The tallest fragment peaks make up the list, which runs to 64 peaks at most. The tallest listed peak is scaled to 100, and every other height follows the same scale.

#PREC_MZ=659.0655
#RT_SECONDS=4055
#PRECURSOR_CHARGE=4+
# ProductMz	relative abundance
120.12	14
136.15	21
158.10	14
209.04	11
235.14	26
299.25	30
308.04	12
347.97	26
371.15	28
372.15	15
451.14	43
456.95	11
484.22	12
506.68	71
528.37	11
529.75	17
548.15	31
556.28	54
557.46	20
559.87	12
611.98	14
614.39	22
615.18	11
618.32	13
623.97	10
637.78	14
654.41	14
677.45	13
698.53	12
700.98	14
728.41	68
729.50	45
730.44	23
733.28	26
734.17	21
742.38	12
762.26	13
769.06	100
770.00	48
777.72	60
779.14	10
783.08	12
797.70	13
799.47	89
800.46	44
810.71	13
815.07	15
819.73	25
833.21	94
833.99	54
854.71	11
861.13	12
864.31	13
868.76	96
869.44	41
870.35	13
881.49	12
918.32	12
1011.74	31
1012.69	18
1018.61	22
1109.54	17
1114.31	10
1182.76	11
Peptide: AYLAHPVAMMHADGAQAVANYFER
ID confidence: 99%
Calculated monoisotopic mass: 2632.2315 Da; Error: +0.5 ppm; Bond coverage: 11 of 23; Observed mass: 2632.233 Da; Stretches of unproven order: A1-Y2, L3-H5, P6-H11, A12-A15, E23-R24
Peak annotations:
120.12,Imm-F
136.15,Imm-Y
158.10,y1-17
235.14,b2
451.14,y3
556.28,b5
557.46,b5 isotope
611.98,b11^2
614.39,y4
728.41,y5
733.28,b14^2 or y20-18^3
769.06,b15^2
777.72,b22^3
799.47,y6
800.46,y6 isotope
833.21,b16^2
868.76,b17^2
881.49,y7-17
918.32,b18^2

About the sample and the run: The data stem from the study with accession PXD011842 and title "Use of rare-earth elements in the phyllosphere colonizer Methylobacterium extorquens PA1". Material from Methylorubrum extorquens PA1 was analysed. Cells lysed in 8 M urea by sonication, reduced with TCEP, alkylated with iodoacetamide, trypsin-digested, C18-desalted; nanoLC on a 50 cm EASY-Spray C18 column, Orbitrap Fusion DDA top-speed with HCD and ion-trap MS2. Sample conditions: strain: PA1; material: bacterial cells. Digested with trypsin. The peptide ions were fragmented by HCD; the mass spectrometer was Orbitrap Fusion. The fragment scans are low resolution (about ±0.5 m/z).